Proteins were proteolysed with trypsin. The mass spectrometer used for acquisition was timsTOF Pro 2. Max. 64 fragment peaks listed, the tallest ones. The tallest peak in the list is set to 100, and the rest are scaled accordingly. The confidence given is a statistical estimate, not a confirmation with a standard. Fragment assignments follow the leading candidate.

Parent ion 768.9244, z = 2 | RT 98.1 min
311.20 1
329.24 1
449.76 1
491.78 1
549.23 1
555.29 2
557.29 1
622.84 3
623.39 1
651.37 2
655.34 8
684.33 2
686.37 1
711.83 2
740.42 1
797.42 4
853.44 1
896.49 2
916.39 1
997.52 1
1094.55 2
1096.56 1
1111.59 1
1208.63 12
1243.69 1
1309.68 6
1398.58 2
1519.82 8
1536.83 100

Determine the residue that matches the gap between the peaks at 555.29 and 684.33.
Delta = 129.04; match: glutamate (E) (residue mass 129.04).

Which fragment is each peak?
* 555.29 = y4
* 684.33 = y5
* 797.42 = y6
* 896.49 = y7
* 997.52 = y8
* 1111.59 = y9
* 1208.63 = y10
* 1309.68 = y11
* 655.34 = y11(2+)
* 740.42 = b7
* 491.78 = b9(2+)
* 1243.69 = b11
* 1094.55 = y9-17
* 311.20 = b3-18
* 1536.83 = parent

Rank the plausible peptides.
{"KVTPNTVLENFFK": 0.99}

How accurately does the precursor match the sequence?
The theoretical value, m/z 768.9247, yields a relative error of -0.3 ppm.